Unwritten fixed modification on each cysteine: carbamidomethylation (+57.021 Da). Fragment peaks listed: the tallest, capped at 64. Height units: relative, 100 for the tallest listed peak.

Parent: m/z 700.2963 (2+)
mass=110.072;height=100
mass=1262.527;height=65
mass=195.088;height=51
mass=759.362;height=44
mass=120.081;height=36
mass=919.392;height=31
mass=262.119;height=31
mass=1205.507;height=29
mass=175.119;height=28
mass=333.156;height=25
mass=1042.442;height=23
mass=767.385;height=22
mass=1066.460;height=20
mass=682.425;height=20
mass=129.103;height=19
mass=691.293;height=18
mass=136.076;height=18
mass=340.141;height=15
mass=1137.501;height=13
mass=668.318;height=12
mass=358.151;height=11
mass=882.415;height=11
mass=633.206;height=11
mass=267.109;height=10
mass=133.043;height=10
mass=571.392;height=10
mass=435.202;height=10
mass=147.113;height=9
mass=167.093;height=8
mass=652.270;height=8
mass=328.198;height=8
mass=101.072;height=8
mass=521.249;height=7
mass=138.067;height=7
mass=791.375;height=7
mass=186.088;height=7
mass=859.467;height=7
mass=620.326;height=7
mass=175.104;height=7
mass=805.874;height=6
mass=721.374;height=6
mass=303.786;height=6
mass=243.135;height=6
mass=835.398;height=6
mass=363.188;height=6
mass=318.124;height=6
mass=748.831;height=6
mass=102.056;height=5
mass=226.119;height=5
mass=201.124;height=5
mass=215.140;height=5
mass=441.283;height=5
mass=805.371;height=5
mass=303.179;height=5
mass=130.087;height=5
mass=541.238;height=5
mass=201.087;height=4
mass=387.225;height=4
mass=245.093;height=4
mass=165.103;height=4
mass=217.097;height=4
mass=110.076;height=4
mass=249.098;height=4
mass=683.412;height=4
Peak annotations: y1 +R 175.119, y4 +SVC 521.249, y5 +F 668.318, y6 +V 767.385, y7 +D 882.415, y8 +C 1042.442, y9 +Y 1205.507, y10 +G 1262.527, b2 +HG 195.088, b3 +Y 358.151, b5 +CD 633.206, y2-NH3 318.124, b3-H2O 340.141, a2 167.093, parent-H2O²⁺ 691.293, H immonium 110.072, F immonium 120.081, C(cam) immonium 133.043, Y immonium 136.076
Proposed sequence: HGYCDVFSVCR
P(correct): 0.99
Mods: only the fixed ones | Chemical formula: C59H86N18O18S2 | Calculated mass: 1398.5809 Da | Precursor error: -2.0 ppm | Explained intensity: 53% | Bonds covered: 8 of 10 | Source protein: ADAM10 endopeptidase (LOC116291980, A0A6P8HQW9) | Location: 612-622 | Observed mass: 1398.578 Da | Residues whose order the peaks leave open: S8-C10

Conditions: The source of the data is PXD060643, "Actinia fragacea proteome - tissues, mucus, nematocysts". Source species: Actinia fragacea. Experimental condition: extract: SDT buffer protein extract, trypsin digest. Proteins were cut into peptides with trypsin. Fragmentation: HCD; instrument: Q Exactive HF.